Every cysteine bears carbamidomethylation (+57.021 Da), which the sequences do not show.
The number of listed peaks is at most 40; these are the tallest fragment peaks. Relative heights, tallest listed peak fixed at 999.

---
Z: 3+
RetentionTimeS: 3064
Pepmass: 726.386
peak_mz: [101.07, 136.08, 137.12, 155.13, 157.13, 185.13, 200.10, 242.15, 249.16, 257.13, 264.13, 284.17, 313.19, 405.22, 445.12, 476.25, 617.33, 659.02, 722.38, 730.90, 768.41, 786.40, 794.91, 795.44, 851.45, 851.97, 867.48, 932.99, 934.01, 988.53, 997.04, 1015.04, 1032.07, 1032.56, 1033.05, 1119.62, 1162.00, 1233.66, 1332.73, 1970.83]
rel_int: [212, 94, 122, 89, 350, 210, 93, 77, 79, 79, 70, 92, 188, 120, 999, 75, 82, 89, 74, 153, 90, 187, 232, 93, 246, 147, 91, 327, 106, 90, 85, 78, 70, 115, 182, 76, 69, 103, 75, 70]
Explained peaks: 157.13 [a2], 932.99 [y15(2+)], 851.45 [y14(2+)], 794.91 [y13(2+)], 101.07 [Q immonium], 185.13 [b2], 313.19 [b3], 786.40 [y13-17(2+)], 137.12 [y1-18], 405.22 [int QYI], 136.08 [Y immonium], 200.10 [int AQ], 284.17 [y2], 867.48 [y7], 768.41 [y6], 155.13 [y1], 617.33 [y10(2+)], 257.13 [int QQ], 242.15 [int IQ], 476.25 [b4], 722.38 [y12-17(2+)]
Possible peptides:
1. LAQYIQQVDDK[Label:13C(6)15N(2)]VNQELEK[Label:13C(6)15N(2)] (very strong, 99%)
Mods: a heavy SILAC label on K11 and a heavy SILAC label on K18; Elemental formula: C82[13C]12H153N21[15N]4O33; Intensity explained: 53%; Species: Escherichia coli; Stretches of unproven order: L1-A2, Q6-V8, D9-K11, N13-L16

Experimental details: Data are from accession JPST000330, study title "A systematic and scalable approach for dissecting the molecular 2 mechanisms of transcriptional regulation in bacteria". Organism(s): Escherichia coli. Proteins were cut into peptides with trypsin. Acquisition: HCD on LTQ Orbitrap Elite.